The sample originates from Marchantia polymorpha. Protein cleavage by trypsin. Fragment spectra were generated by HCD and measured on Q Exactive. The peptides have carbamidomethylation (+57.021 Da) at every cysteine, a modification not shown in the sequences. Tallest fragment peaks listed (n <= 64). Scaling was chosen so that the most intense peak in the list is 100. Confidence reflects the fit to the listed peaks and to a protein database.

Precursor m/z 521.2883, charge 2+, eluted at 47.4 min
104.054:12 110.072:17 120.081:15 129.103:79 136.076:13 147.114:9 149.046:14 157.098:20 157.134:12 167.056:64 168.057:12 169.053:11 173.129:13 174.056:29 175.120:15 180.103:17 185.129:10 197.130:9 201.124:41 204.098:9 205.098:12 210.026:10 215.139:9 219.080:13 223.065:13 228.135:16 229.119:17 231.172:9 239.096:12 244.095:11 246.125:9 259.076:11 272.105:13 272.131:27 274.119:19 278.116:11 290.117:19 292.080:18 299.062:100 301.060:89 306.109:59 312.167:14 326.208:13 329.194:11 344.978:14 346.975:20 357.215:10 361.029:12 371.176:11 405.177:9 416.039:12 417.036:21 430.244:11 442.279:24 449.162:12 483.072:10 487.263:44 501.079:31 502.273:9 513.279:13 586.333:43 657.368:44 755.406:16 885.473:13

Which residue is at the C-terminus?
Arginine, symbol R.

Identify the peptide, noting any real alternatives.
  GVDIAVGTPGR (99%)

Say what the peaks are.
129.103 = a(2), 487.263 = y(5), 657.368 = y(7), 586.333 = y(6), 157.098 = b(2), 228.135 = internal-AVG, 175.120 = y(1), 312.167 = y(3)-NH3, 885.473 = y(9), 430.244 = y(4), 329.194 = y(3)

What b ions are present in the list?
b2.

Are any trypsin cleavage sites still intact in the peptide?
No site was missed.

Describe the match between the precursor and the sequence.
Calculated m/z: 521.2880; error: +0.6 ppm.

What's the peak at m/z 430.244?
What appears at m/z 430.244 is y(4), namely the last 4 residues (TPGR), charge 1+.